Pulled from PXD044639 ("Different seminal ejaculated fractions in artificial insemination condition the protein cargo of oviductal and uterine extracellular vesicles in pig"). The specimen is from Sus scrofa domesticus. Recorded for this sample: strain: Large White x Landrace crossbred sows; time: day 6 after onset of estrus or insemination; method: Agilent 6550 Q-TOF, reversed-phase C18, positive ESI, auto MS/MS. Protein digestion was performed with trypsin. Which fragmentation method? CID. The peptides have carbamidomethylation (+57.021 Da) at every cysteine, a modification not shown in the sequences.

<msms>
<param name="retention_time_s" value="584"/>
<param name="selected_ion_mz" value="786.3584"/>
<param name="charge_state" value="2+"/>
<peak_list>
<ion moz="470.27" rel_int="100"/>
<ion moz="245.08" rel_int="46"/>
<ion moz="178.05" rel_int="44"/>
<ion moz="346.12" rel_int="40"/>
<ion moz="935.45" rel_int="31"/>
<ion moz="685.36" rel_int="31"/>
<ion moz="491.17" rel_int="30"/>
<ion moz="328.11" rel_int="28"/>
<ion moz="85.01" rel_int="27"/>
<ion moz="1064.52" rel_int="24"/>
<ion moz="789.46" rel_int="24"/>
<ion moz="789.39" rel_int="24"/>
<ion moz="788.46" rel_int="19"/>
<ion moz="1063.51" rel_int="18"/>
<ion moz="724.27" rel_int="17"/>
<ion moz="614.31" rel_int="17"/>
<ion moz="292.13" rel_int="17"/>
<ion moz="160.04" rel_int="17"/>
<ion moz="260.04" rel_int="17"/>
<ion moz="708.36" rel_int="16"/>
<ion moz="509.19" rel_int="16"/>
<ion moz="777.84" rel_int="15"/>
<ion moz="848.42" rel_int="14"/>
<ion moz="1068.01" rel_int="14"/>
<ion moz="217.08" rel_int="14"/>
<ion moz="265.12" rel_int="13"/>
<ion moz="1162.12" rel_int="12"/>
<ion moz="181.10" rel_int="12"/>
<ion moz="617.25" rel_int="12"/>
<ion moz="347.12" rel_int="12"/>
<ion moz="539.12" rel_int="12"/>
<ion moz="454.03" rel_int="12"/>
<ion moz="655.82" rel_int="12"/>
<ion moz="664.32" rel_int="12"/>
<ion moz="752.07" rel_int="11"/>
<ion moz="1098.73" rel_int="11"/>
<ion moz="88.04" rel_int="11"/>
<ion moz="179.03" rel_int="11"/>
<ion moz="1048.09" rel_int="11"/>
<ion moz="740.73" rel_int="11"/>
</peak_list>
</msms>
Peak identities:
| m/z | ion |
|---|---|
| 470.27 | y4+ |
| 685.36 | y6+ +SQ |
| 848.42 | y7+ +Y |
| 935.45 | y8+ +S |
| 1063.51 | y9+ +Q |
| 664.32 | y11++ +TY |
| 245.08 | b2+ +DE |
| 346.12 | b3+ +T |
| 724.27 | b6+ +YQS |
| 328.11 | b3-H2O+ |
| 491.17 | b4-H2O+ |
| 88.04 | a1+ |
| 777.84 | prec-NH3++ |
| 265.12 | int TY |
| 292.13 | int YQ |
Rank 1: DETYQSYSQPSPR[Methyl], fairly high, 85%; something else, very low, 15%
Modifications: methylation on R13
Elemental formula: C67H98N18O26
Mass error: +7.8 ppm
Matched intensity: 51%
Bonds covered: 7 of 12
Precursor neutral mass: 1570.702 Da
Order taken from the database: D1-E2, S8-Q9, P10-R13